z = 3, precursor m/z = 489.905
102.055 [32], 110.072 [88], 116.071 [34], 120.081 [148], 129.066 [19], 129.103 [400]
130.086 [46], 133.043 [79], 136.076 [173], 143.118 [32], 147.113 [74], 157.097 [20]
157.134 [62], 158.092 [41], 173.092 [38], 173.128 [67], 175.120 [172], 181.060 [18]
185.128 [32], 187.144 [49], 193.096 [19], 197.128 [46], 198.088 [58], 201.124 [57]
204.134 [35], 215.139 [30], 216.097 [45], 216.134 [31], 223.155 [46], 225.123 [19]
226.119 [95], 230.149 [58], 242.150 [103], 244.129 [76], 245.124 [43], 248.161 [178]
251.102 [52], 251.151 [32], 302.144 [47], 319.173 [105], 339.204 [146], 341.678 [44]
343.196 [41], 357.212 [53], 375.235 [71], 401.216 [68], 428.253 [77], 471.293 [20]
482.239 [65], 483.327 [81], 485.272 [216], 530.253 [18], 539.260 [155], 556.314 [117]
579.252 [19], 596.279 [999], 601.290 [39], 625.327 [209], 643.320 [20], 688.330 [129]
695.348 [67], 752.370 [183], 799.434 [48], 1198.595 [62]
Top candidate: [Carbamidomethyl]-VSLAGAC[Carbamidomethyl]GVGGYGSR
Estimated confidence: probable, 90%
Modified residues: carbamidomethylation on the N-terminus and carbamidomethylation on C7 | Calculated monoisotopic mass: 1466.6936 Da | Matched intensity: 65% | Organism: Homo sapiens | Residues the ladder does not order: G13-S14
Peak annotations: y1 (175.120), y3 (319.173), y4 (482.239), y5 (539.260), y6 (596.279), y7 (695.348), y8 (752.370), b1 (157.097), b2 (244.129), b3 (357.212), b4 (428.253), b5 (485.272), b6 (556.314), y1-NH3 (158.092), y2-NH3 (245.124), y3-NH3 (302.144), y6-NH3 (579.252), b2-H2O (226.119), b3-H2O (339.204), a1 (129.103), a2 (216.134), int. AG (129.066), int. LA-CO (157.134), int. SL-CO (173.128), int. LA (185.128), int. SL (201.124), int. LAG (242.150), imm C(cam) (133.043), imm Y (136.076)

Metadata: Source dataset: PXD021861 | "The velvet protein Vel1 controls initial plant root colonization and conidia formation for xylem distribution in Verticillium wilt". Organism: Verticillium dahliae JR2. Recorded for this sample: strain: JR2; material: mycelium; medium: potato dextrose medium; time: 72 h growth; extract: GFP-Trap affinity pull-down. Digestion was done with trypsin. Acquisition instrument: Q Exactive HF. Processing: isotope clusters collapsed and converted to charge 1; other peaks left as measured.